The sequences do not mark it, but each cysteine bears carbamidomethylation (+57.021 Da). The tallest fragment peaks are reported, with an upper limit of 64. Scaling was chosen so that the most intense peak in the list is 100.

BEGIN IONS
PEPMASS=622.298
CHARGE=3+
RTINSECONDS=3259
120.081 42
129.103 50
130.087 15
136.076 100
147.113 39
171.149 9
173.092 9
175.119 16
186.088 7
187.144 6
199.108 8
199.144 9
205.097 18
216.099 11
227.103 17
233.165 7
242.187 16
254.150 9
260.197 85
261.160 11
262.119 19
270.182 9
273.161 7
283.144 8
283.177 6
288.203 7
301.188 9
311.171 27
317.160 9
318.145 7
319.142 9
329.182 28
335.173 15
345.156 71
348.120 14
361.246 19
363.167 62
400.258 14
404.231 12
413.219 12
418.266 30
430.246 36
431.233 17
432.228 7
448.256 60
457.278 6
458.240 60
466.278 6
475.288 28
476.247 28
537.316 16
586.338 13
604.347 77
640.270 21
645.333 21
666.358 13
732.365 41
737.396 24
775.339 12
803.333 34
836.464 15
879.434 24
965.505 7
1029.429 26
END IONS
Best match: [Gln->pyro-Glu]-QADREGYPEVAEAYKR [very high, 99%]
PTMs: cyclisation to pyroglutamate on the N-terminus; Formula: C81H121N23O28; Matched intensity: 20%; Precursor neutral mass: 1863.872 Da
Identified fragments: 136.076 [Y immonium], 175.119 [y1+], 466.278 [y3+], 537.316 [y4+], 640.270 [b6+], 666.358 [y5+], 737.396 [y6+], 775.339 [a7+], 803.333 [b7+], 836.464 [y7+], 965.505 [y8+], 1029.429 [b9+]

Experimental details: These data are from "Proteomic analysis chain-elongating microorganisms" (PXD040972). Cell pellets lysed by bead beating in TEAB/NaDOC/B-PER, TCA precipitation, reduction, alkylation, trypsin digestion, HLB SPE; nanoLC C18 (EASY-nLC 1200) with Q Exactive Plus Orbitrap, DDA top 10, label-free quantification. Experimental condition: organism: Clostridium kluyveri-dominated enrichment culture; material: cell pellet; medium: mineral medium. Digest: trypsin. The spectra were recorded with HCD fragmentation.